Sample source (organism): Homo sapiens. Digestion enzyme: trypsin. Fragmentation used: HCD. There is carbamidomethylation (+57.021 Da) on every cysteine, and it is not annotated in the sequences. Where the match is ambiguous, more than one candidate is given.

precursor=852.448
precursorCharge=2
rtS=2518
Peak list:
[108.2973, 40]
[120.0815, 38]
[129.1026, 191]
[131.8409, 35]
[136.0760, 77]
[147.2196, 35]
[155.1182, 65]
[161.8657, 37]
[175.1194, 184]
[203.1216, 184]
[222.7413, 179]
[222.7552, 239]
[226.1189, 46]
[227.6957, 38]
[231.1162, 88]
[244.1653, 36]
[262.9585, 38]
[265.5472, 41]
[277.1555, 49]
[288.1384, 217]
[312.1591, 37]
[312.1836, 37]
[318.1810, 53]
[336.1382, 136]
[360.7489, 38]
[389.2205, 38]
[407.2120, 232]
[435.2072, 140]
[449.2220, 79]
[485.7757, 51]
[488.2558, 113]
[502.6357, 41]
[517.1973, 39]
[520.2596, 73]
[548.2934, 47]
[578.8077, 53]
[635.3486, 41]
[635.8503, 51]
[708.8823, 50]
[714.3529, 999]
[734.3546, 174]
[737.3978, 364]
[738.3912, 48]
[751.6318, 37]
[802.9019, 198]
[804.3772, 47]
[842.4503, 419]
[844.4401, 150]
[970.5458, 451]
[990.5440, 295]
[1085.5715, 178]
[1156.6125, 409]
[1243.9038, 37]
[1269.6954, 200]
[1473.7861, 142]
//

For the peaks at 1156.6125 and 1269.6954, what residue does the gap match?
Subtraction gives 113.0829, which matches the residue mass of leucine or isoleucine (L/I) (113.0841).

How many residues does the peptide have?
Length: 15 residues.

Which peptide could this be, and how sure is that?
VMGFLADKKPEQGQR - almost certain

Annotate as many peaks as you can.
120.08 immonium F
175.12 y1
203.12 a2
231.12 b2
288.14 b3
318.18 GFL internal
336.14 MGF internal
389.22 GFLA internal
407.21 a4
435.21 b4
449.22 MGFL internal
485.78 y8++
488.26 y4
548.29 b5
578.81 y10++
635.35 y11++
635.85 y11++ isotope
708.88 y12++
714.35 y6
734.35 b7
737.40 y13++
842.45 y7
844.44 b8-H2O
970.55 y8
990.54 b9
1085.57 y9
1156.61 y10
1269.70 y11
1473.79 y13

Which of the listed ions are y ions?
y1, y4, y6, y7, y8, y9, y10, y11, y12 and y13.

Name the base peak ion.
The identity of the m/z 714.3529 peak is y6: the last 6 residues (PEQGQR), charge 1+.

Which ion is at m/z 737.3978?
Peak m/z 737.3978 -> y13++: the last 13 residues (GFLADKKPEQGQR), charge 2+.